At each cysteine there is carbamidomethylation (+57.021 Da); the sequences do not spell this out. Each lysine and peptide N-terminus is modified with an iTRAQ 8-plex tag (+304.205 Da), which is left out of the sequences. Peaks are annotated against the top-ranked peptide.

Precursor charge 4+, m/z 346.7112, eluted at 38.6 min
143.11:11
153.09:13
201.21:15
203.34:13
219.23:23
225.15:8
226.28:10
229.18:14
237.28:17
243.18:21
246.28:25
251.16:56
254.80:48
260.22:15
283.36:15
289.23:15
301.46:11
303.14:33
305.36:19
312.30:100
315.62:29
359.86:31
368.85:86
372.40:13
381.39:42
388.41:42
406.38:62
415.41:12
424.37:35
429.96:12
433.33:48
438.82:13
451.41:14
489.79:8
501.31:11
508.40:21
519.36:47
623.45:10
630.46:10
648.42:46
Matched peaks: 451.41 [y1] | 226.28 [y1^2+] | 508.40 [y2] | 254.80 [y2^2+] | 623.45 [y3] | 312.30 [y3^2+] | 368.85 [y4^2+] | 489.79 [y6^2+] | 406.38 [b1] | 519.36 [b2] | 648.42 [b3] | 381.39 [b4^2+] | 438.82 [b5^2+] | 630.46 [b3-H2O] | 372.40 [b4-H2O^2+] | 429.96 [b5-H2O^2+] | 433.33 [y5^2+ or y1-H2O]
Best candidate: TIELDGK, probability 0.80; TLEIDGK, probability 0.20
Precursor neutral mass: 1382.816 Da

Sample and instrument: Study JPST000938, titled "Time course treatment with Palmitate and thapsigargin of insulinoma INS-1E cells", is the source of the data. Source species: Rattus rattus. Sample conditions: material: INS-1E insulinoma cells; strain: INS-1E. Digestion was done with trypsin. Tandem mass spectra were obtained on LTQ Orbitrap Velos by means of CID fragmentation. Fragments were measured at unit resolution, so match them within 0.5 m/z.